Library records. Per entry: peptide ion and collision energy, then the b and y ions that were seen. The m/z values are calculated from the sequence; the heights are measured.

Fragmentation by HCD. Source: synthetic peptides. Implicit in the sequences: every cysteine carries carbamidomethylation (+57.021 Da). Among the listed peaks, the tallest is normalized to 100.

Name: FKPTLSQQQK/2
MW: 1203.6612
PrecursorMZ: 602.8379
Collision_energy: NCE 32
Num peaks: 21
147.113 2 y1
275.171 2 y2
276.171 21 b2
294.181 3 b5++
366.206 1 y6++
373.223 1 b3
403.230 3 y3
416.730 1 y7++
465.256 32 y8++
465.756 11 b8++
529.304 6 y9++
531.289 3 y4
587.355 1 b5
618.321 13 y5
731.405 12 y6
802.446 1 b7
832.452 11 y7
929.505 100 y8
930.504 33 b8
1057.600 1 y9
1058.563 1 b9

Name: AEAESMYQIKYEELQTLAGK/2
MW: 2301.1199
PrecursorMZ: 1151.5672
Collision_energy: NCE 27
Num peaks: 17
201.087 1 b2
204.134 2 y2
275.171 3 y3
489.303 1 y5
617.362 1 y6
619.239 2 b6
782.303 1 b7
907.971 1 y15++
910.361 2 b8
951.487 3 y16++
988.531 1 y9
1023.445 2 b9
1151.594 100 y10
1279.689 4 y11
1392.773 3 y12
1520.832 2 y13
1683.895 2 y14

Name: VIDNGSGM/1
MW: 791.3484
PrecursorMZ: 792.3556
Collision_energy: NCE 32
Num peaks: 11
150.058 31 y1
207.080 47 y2
213.160 100 b2
294.112 24 y3
328.187 74 b3
351.133 33 y4
442.230 16 b4
465.176 20 y5
499.251 37 b5
580.203 14 y6
643.305 10 b7

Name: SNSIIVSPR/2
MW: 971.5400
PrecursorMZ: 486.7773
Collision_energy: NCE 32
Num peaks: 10
175.119 47 y1
202.082 30 b2
272.172 10 y2
289.114 24 b3
359.204 25 y3
458.272 58 y4
571.356 100 y5
684.440 30 y6
771.472 39 y7
798.436 8 b8

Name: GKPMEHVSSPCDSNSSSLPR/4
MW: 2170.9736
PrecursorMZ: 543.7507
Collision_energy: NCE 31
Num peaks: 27
136.589 1 y2++
175.119 13 y1
186.124 57 b2
236.648 1 y4++
272.172 48 y2
323.680 4 y6++
340.663 4 b6++
385.256 23 y3
390.197 5 b7++
433.713 5 b8++
472.288 100 y4
477.229 28 b9++
525.755 10 b10++
538.561 3 b15+++
559.320 77 y5
605.771 17 b11++
646.352 72 y6
663.284 30 b12++
680.318 11 b6
706.800 13 b13++
760.395 27 y7
763.822 6 b14++
779.387 7 b7
847.427 7 y8
866.419 6 b8
953.451 16 b9
962.454 4 y9

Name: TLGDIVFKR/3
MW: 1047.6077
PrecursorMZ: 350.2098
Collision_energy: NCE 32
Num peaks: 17
175.119 33 y1
215.139 6 b2
225.645 1 y3++
272.160 1 b3
275.179 7 y4++
303.214 13 y2
331.721 13 y5++
387.187 3 b4
389.235 6 y6++
417.745 15 y7++
450.282 88 y3
474.287 2 y8++
500.271 1 b5
549.351 100 y4
662.435 23 y5
777.462 8 y6
834.483 19 y7

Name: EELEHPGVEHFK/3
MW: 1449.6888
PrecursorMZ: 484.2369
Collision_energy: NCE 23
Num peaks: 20
147.113 2 y1
216.124 1 y3++
259.092 4 b2
280.645 1 y4++
294.181 3 y2
330.179 1 y5++
358.690 1 y6++
407.216 30 y7++
431.240 3 y3
475.746 36 y8++
540.267 57 y9++
560.283 6 y4
596.809 100 y10++
638.278 2 b5
652.799 4 b11++
659.351 1 y5
661.330 5 y11++
716.373 2 y6
813.425 19 y7
950.484 1 y8

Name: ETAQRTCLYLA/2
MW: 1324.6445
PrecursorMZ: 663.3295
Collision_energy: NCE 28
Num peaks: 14
203.139 43 y2
231.098 5 b2
366.202 3 y3
424.190 12 b7++
480.732 24 b8++
562.264 14 b9++
586.294 6 b5
618.806 3 b10++
687.342 3 b6
847.373 16 b7
896.466 6 y7
960.457 74 b8
1024.524 4 y8
1123.520 100 b9

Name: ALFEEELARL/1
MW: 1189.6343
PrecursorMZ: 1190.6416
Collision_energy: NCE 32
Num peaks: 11
288.203 28 y2
332.197 26 b3
359.240 34 y3
461.239 27 b4
472.324 82 y4
590.282 39 b5
601.367 87 y5
719.325 100 b6
730.409 96 y6
832.409 43 b7
1059.547 77 b9

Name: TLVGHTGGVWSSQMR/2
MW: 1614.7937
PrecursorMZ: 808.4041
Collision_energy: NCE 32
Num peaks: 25
175.119 10 y1
215.139 36 b2
306.159 3 y2
314.207 3 b3
371.229 2 b4
434.218 5 y3
508.288 13 b5
521.250 7 y4
608.282 14 y5
609.336 10 b6
623.293 28 y11++
651.804 25 y12++
666.357 2 b7
701.338 27 y13++
723.378 4 b8
757.880 4 y14++
794.361 29 y6
822.447 5 b9
893.430 8 y7
950.451 18 y8
1007.473 85 y9
1108.520 100 y10
1245.579 13 y11
1302.601 42 y12
1401.669 11 y13

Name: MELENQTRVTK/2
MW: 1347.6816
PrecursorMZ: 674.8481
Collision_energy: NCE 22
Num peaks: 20
147.113 26 y1
248.160 25 y2
261.090 39 b2
347.229 13 y3
374.174 16 b3
488.265 10 y8++
501.737 13 b8++
503.217 12 b4
503.330 8 y4
544.807 100 y9++
601.795 14 b10++
604.378 13 y5
609.328 13 y10++
732.436 8 y6
846.479 37 y7
975.522 20 y8
1002.467 11 b8
1088.606 23 y9
1101.536 27 b9
1202.583 30 b10